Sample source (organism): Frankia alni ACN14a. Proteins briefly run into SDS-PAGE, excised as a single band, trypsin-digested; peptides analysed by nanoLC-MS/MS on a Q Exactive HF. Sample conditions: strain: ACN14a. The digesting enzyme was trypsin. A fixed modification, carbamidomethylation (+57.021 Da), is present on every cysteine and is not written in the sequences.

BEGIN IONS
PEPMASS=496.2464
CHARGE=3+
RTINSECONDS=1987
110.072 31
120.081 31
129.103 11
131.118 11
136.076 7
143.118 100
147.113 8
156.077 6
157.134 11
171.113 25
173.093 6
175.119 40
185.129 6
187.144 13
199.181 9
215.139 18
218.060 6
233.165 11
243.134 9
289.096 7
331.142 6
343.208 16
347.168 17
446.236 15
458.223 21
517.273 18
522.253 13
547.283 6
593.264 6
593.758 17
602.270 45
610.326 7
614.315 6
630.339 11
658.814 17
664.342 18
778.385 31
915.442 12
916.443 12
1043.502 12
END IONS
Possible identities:
* GIICGAHNFAVGDR | very high
Modifications: only the fixed ones
Calculated monoisotopic mass: 1485.7147 Da
Explained intensity: 74%
Bonds covered: 10 of 13
Source protein: Phenylalanine--tRNA ligase beta subunit (pheT, Q0RFA4)
Location: 109-122
Measured neutral mass: 1485.717 Da
Peak identities:
110.072  imm. H
120.081  imm. F
143.118  a(2)+
171.113  b(2)+
175.119  y(1)+
218.060  internal CG
289.096  internal CGA
331.142  internal ICG
347.168  y(3)+
446.236  y(4)+
458.223  y(8)++
517.273  y(5)+
522.253  y(10)++
593.264  y(11)-H2O++
593.758  y(11)-NH3++
602.270  y(11)++
658.814  y(12)++
664.342  y(6)+
778.385  y(7)+
915.442  y(8)+
916.443  y(8)+ M+1
1043.502  y(10)+